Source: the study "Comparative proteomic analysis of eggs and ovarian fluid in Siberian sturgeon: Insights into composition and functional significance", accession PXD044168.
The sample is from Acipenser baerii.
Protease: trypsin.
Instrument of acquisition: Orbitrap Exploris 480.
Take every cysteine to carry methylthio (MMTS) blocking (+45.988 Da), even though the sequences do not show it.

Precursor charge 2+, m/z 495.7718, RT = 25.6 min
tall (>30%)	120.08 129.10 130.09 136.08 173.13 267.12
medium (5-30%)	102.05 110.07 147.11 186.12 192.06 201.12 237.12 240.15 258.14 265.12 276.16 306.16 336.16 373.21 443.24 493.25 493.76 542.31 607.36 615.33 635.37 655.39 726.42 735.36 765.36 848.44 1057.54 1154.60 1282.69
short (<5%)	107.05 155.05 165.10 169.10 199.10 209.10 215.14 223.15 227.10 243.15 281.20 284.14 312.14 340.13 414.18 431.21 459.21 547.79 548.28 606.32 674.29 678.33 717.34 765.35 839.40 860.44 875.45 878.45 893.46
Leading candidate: TYALVGPNR
How sure: 95%
Next best: n/a
Monoisotopic mass: 989.5294 Da
Precursor error: -0.4 ppm
Bond coverage: 4 of 8
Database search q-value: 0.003
Precursor neutral mass: 989.529 Da
Stretches of unproven order: T1-Y2, G6-R9
Peak labels: 136.08 (imm. Y) | 237.12 (a2) | 265.12 (b2) | 336.16 (b3) | 443.24 (y4) | 542.31 (y5) | 655.39 (y6) | 726.42 (y7)